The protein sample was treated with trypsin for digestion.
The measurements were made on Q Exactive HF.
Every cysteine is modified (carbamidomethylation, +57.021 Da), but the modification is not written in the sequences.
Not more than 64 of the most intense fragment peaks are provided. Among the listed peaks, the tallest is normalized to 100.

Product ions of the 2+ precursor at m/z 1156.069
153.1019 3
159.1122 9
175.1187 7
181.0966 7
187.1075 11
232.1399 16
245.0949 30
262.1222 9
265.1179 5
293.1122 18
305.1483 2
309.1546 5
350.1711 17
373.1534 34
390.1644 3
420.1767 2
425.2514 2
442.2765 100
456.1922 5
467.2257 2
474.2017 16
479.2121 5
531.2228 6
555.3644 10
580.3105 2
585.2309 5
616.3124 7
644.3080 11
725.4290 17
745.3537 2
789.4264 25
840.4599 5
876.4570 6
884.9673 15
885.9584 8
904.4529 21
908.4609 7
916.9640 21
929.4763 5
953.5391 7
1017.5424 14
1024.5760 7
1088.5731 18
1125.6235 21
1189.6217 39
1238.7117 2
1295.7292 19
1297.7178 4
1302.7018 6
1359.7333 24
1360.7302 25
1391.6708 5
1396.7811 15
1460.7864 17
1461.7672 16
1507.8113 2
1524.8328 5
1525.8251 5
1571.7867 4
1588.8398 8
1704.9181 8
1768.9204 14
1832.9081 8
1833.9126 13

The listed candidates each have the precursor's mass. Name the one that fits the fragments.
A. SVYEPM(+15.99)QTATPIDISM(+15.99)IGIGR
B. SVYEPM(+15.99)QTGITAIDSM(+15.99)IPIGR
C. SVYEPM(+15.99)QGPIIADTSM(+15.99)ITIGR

Best fit: B
Matched ions (b and y): 10 for A, 18 for B and 9 for C.

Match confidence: 0.99
Marked peaks:
m/z 442.2765: y4
m/z 1189.6217: y11
m/z 373.1534: int PM(+15.99)Q
m/z 245.0949: int PM(+15.99)
m/z 1360.7302: y13 13C
m/z 789.4264: y7
m/z 1359.7333: y13
m/z 904.4529: y8
m/z 1125.6235: y11-64
m/z 916.9640: y17^2
m/z 1295.7292: y13-64
m/z 1088.5731: y10
m/z 293.1122: int YE
m/z 1460.7864: y14
m/z 350.1711: b3
m/z 725.4290: y7-64
m/z 474.2017: int PM(+15.99)QT
m/z 232.1399: y2
m/z 884.9673: y17-64^2
m/z 1396.7811: y14-64
m/z 1017.5424: y9
m/z 1768.9204: y17-64
m/z 1833.9126: y17 13C
m/z 187.1075: b2
m/z 644.3080: int PM(+15.99)QTGI
m/z 555.3644: y5
m/z 159.1122: a2
m/z 1832.9081: y17
m/z 1588.8398: y15
m/z 1024.5760: y10-64
m/z 175.1187: y1
m/z 953.5391: y9-64
m/z 531.2228: int PM(+15.99)QTG
m/z 1302.7018: y12
m/z 1525.8251: y15-64 13C
m/z 479.2121: b4
m/z 1524.8328: y15-64
m/z 840.4599: y8-64
m/z 265.1179: int YE-28
m/z 390.1644: int YEP
m/z 425.2514: y4-17
m/z 1238.7117: y12-64